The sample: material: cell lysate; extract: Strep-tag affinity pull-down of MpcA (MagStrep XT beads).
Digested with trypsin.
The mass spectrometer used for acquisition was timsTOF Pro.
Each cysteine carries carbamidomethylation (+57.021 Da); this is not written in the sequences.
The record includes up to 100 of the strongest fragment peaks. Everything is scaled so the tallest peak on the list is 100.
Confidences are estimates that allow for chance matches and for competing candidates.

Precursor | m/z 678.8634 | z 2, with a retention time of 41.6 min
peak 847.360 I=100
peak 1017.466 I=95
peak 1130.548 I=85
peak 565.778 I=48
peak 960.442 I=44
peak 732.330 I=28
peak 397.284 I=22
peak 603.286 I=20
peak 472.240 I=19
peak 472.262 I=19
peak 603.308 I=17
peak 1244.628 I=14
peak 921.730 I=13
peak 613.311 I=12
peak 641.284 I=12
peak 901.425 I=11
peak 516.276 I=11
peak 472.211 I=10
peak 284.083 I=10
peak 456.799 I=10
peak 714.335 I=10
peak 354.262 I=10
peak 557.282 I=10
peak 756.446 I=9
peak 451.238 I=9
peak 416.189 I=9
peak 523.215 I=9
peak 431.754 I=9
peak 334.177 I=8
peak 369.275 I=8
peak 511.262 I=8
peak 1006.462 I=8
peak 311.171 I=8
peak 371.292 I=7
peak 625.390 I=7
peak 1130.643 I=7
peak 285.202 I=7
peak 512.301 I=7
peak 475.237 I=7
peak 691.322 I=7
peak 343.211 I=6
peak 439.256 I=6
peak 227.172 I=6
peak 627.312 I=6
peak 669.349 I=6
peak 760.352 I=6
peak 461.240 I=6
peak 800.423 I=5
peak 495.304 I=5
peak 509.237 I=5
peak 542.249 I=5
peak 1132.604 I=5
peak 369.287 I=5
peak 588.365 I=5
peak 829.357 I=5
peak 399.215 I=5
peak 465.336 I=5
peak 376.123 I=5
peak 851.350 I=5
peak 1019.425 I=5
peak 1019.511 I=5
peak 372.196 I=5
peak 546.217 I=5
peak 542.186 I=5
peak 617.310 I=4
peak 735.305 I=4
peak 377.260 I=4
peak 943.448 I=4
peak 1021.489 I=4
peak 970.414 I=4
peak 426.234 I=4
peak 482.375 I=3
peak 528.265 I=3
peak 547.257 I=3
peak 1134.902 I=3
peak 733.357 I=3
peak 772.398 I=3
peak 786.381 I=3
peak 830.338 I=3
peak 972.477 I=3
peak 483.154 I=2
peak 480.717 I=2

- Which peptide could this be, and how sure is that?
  {"LLLGLDEMEAPR": "very strong"}

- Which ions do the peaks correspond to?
  y7 at 847.360; y9 at 1017.466; y10 at 1130.548; y10^2 at 565.778; y8 at 960.442; y6 at 732.330; b4 at 397.284; y5 at 603.286; y11-H2O^2 at 613.311; y8-NH3^2 at 472.211; y6-H2O at 714.335; b6 at 625.390; y3 at 343.211; b2 at 227.172; y9^2 at 509.237; a4 at 369.287; y7-H2O at 829.357; y7-NH3 at 830.338; y8^2 at 480.717